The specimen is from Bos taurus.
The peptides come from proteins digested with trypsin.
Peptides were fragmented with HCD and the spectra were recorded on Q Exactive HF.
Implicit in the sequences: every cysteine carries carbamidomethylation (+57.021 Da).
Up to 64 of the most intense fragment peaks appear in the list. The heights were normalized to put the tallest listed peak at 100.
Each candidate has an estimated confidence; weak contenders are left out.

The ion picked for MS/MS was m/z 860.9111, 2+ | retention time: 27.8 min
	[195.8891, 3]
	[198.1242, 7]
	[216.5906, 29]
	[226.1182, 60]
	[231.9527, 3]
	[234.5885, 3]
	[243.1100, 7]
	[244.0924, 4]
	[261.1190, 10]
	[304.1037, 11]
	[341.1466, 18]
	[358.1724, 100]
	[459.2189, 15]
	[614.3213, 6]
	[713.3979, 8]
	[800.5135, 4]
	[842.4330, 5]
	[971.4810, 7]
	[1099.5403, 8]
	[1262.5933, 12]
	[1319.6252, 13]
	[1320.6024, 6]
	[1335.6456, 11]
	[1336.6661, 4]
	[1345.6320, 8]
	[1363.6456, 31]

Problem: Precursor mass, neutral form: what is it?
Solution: 1719.808 Da, the result of (m/z minus 1.00728) times 2.

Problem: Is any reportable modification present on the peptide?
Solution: Modifications to report: none.

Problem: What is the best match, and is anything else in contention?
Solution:
- RTNEIVEEQYTPQN, 99%

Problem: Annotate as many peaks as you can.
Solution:
- y2+, 261.1190
- y3+, 358.1724
- y4+, 459.2189
- b5+, 614.3213
- b6+, 713.3979
- b7+, 842.4330
- b8+, 971.4810
- b9+, 1099.5403
- b10+, 1262.5933
- b11+, 1363.6456
- y2-H2O+, 243.1100
- y2-NH3+, 244.0924
- y3-NH3+, 341.1466
- b11-H2O+, 1345.6320
- a11+, 1335.6456
- internal PQ-CO, 198.1242
- internal PQ, 226.1182

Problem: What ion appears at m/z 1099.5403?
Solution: m/z 1099.5403 represents b9+, namely the first 9 residues (RTNEIVEEQ), charge 1+.